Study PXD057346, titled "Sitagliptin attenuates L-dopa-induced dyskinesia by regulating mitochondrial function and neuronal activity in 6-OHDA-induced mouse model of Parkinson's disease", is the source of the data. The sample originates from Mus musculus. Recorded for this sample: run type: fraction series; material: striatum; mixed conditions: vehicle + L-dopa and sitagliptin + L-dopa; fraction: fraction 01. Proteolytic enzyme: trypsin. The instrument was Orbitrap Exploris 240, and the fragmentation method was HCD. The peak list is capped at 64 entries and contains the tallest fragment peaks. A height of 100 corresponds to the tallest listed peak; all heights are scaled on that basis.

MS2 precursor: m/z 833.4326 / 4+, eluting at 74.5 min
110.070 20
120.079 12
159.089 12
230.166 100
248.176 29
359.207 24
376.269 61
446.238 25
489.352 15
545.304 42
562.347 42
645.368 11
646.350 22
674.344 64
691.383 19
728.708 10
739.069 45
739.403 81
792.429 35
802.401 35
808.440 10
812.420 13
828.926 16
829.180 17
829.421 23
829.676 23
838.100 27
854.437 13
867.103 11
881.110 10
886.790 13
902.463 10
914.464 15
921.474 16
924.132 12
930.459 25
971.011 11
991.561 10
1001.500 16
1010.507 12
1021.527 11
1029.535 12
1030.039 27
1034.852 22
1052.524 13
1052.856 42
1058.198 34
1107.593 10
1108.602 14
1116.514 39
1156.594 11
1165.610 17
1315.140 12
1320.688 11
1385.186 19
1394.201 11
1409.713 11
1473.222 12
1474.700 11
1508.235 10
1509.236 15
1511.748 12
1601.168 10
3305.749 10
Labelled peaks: imm(F) at 120.079, imm(W) at 159.089, intact tag at 230.166, b1 at 359.207, y1 at 376.269, b2 at 446.238, b3 at 545.304, y2 at 562.347, a4 at 646.350, b4 at 674.344, y3 at 691.383, y14+++ at 739.069, y14+++ 13C at 739.403, y4 at 792.429, b5 at 802.401, y11++ at 812.420, prec-H2O++++ at 828.926, prec-NH3++++ at 829.180, b11++ at 854.437, a6 at 902.463, y5 at 921.474, b6 at 930.459, b7 at 1001.500, b8 at 1116.514, y15++ at 1165.610, b20++ at 1385.186
Candidate peptides:
#1 [TMT6plex]-ESVEQQADSFK[TMT6plex]ATRFNLETEWK[TMT6plex] (99%)
Chemical formula: C140[13C]12H235N34[15N]3O46
Calculated monoisotopic mass: 3329.7501 Da
Bonds covered: 14 of 21
Protein: Dynamin-like GTPase OPA1, mitochondrial (Opa1, P58281)
Residues: 558-579
Order not fixed by the main ion series: S9-K11, A12-L17